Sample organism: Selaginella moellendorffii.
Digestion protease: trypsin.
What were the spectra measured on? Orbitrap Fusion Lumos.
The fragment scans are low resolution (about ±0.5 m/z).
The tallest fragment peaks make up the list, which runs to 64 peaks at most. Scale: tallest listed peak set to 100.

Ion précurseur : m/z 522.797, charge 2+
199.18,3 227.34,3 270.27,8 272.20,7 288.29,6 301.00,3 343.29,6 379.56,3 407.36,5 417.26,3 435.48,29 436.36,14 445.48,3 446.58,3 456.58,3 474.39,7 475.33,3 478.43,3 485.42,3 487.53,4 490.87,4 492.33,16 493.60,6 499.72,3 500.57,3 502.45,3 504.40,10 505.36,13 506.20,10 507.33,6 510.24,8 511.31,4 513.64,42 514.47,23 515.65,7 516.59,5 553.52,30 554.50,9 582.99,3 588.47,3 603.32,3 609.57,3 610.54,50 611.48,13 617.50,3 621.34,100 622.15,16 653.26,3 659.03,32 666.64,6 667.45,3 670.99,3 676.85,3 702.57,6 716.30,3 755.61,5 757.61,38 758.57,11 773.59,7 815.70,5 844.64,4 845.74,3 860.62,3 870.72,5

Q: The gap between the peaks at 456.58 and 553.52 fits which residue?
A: Difference 96.94, in line with proline (P) (residue mass 97.05).

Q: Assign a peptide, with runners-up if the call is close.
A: SSLFGPIAPR
How sure: firm
Alternatives: nothing close

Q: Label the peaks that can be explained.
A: 270.27 is b3-H2O | 288.29 is b3 | 343.29 is y3 | 407.36 is a4 | 435.48 is b4 | 456.58 is y4 | 474.39 is b5-H2O | 475.33 is b5-H2O isotope | 492.33 is b5 | 513.64 is prec-H2O++ | 553.52 is y5 | 554.50 is y5 isotope | 610.54 is y6 | 611.48 is y6 isotope | 702.57 is b7 | 755.61 is b8-H2O | 757.61 is y7 | 758.57 is y7 isotope | 773.59 is b8